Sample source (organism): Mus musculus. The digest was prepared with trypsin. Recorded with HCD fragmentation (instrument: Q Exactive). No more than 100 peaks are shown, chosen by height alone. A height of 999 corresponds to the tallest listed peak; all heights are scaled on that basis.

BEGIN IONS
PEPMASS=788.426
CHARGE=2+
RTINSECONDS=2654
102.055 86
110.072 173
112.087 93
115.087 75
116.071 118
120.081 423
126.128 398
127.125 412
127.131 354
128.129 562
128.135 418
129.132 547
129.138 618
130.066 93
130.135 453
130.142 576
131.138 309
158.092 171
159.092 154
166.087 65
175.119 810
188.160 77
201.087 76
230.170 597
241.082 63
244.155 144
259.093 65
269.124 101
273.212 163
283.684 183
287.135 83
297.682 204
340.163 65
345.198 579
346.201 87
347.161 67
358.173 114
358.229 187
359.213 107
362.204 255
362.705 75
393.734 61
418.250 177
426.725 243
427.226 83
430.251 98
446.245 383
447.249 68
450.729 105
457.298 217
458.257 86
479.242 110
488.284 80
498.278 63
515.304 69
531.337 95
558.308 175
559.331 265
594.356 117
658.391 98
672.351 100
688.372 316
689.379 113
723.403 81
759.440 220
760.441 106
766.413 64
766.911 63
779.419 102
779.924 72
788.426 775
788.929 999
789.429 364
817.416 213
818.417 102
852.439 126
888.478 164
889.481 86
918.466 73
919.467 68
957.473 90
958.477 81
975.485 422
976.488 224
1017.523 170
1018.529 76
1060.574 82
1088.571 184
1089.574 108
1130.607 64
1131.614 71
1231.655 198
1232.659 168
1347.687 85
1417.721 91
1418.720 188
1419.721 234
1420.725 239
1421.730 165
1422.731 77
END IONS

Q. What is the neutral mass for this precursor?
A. Taking the proton mass 1.00728 off the m/z and then multiplying by 2 gives 1574.837 Da.

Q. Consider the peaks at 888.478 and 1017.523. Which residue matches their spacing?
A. Peak-to-peak difference 129.045; matches glutamate (E), residue mass 129.043.

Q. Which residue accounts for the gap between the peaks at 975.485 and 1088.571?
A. Spacing 113.086 -> leucine or isoleucine (L/I), residue mass 113.084.

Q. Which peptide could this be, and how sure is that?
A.
  [TMT6plex]-N[Deamidated]TIEETGILAER (very strong)

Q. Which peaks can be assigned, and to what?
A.
* 102.055 = imm E
* 112.087 = imm R-NH3
* 126.128 = reporter
* 127.125 = reporter
* 127.131 = reporter
* 128.129 = reporter
* 128.135 = reporter
* 129.132 = reporter
* 129.138 = reporter
* 130.135 = reporter
* 130.142 = reporter
* 131.138 = reporter
* 158.092 = y1-NH3
* 175.119 = y1
* 201.087 = int. AE
* 230.170 = intact tag
* 241.082 = int. EE-H2O
* 259.093 = int. EE
* 287.135 = y2-NH3
* 345.198 = b1
* 346.201 = b1 iso1
* 358.173 = y3-NH3
* 418.250 = a2
* 446.245 = b2
* 447.249 = b2 iso1
* 488.284 = y4
* 531.337 = a3
* 559.331 = b3
* 658.391 = y6
* 688.372 = b4
* 689.379 = b4 iso1
* 759.440 = y7
* 760.441 = y7 iso1
* 779.419 = precursor-H2O 2+
* 779.924 = precursor-H2O 2+ iso1
* 788.426 = precursor 2+
* 788.929 = precursor 2+ iso1
* 789.429 = precursor 2+ iso2
* 817.416 = b5
* 818.417 = b5 iso1
* 888.478 = y8
* 889.481 = y8 iso1
* 918.466 = b6
* 919.467 = b6 iso1
* 957.473 = b7-H2O
* 958.477 = b7-H2O iso1
* 975.485 = b7
* 976.488 = b7 iso1
* 1017.523 = y9
* 1018.529 = y9 iso1
* 1060.574 = a8
* 1088.571 = b8
* 1089.574 = b8 iso1
* 1130.607 = y10
* 1131.614 = y10 iso1
* 1231.655 = y11
* 1232.659 = y11 iso1